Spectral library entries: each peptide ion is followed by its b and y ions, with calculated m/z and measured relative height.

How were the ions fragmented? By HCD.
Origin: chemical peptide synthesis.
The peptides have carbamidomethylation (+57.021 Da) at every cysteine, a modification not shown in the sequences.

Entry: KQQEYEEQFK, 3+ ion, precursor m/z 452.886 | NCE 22
(147.113,9) "y1";(257.161,7) "b2"
(257.635,10) "b4²⁺";(276.145,1) "y4²⁺"
(294.181,15) "y2";(339.166,4) "b5²⁺"
(340.666,3) "y5²⁺";(385.219,19) "b3"
(403.688,5) "b6²⁺";(422.198,10) "y6²⁺"
(422.240,9) "y3";(468.209,1) "b7²⁺"
(514.262,100) "b4";(550.748,1) "y8²⁺"
(551.282,71) "y4";(605.772,2) "b9²⁺"
(677.325,29) "b5";(680.325,93) "y5"
(806.368,7) "b6";(843.388,16) "y6"
(1063.469,1) "b8"

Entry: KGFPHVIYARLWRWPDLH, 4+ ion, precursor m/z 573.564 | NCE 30
(156.077,76) "y1";(186.124,4) "b2"
(269.161,53) "y2";(284.156,12) "b5²⁺"
(333.192,10) "b3";(333.690,6) "b6²⁺"
(390.232,2) "b7²⁺";(430.245,4) "b4"
(542.312,4) "b13³⁺";(567.304,18) "b5"
(575.651,16) "y13³⁺";(621.337,27) "y14³⁺"
(653.688,100) "y15³⁺";(666.372,4) "b6"
(675.032,76) "b16³⁺";(675.365,100) "y10²⁺"
(702.711,10) "y16³⁺";(712.727,22) "b17³⁺"
(721.718,53) "y17³⁺";(756.897,16) "y11²⁺"
(813.439,37) "y12²⁺";(862.973,29) "y13²⁺"
(931.502,8) "y14²⁺";(980.029,8) "y15²⁺"

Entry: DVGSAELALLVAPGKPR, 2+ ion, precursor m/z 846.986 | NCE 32
(175.119,7) "y1";(215.103,14) "b2"
(272.124,9) "b3";(272.172,15) "y2"
(359.156,9) "b4";(400.267,2) "y3"
(430.193,6) "b5";(457.288,4) "y4"
(554.341,90) "y5";(559.236,25) "b6"
(567.872,2) "y11²⁺";(625.378,92) "y6"
(667.911,3) "y13²⁺";(672.320,20) "b7"
(711.427,5) "y14²⁺";(724.446,98) "y7"
(739.938,11) "y15²⁺";(743.357,35) "b8"
(837.531,93) "y8";(856.441,26) "b9"
(950.615,91) "y9";(969.525,10) "b10"
(1021.652,100) "y10";(1068.594,2) "b11"
(1134.736,46) "y11";(1139.631,2) "b12"
(1263.778,32) "y12";(1334.815,16) "y13"
(1478.869,12) "y15"

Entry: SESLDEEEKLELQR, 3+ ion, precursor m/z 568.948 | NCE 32
(175.119,8) "y1";(217.082,51) "b2"
(303.178,6) "y2";(304.114,9) "b3"
(393.745,3) "y6²⁺";(416.262,15) "y3"
(417.198,1) "b4";(458.267,4) "y7²⁺"
(522.788,5) "y8²⁺";(545.304,20) "y4"
(587.309,19) "y9²⁺";(644.823,46) "y10²⁺"
(658.388,25) "y5";(701.365,19) "y11²⁺"
(744.881,100) "y12²⁺";(786.483,13) "y6"
(809.402,3) "y13²⁺";(915.526,10) "y7"
(1044.568,6) "y8";(1173.611,3) "y9"
(1288.638,6) "y10"

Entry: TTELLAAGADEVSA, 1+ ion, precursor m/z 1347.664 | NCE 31
(332.145,69) "b3";(445.229,100) "b4"
(558.313,49) "b5";(629.350,66) "b6"
(700.388,40) "b7";(757.409,41) "b8"
(828.446,31) "b9"

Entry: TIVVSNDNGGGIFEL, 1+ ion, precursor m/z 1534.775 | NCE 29
(215.139,36) "b2";(314.207,100) "b3"
(408.213,15) "y3";(413.276,50) "b4"
(500.308,14) "b5";(635.340,14) "y6"
(692.361,26) "y7";(729.378,24) "b7"
(806.404,16) "y8";(843.421,26) "b8"
(900.442,31) "b9";(1014.485,72) "b11"
(1122.506,28) "y11";(1127.569,37) "b12"
(1221.575,30) "y12"

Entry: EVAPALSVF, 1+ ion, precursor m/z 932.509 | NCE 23
(300.155,2) "b3";(397.208,4) "b4"
(465.271,3) "y4";(468.245,19) "b5"
(581.329,50) "b6";(633.361,100) "y6"
(668.361,29) "b7";(704.398,29) "y7"
(767.430,39) "b8"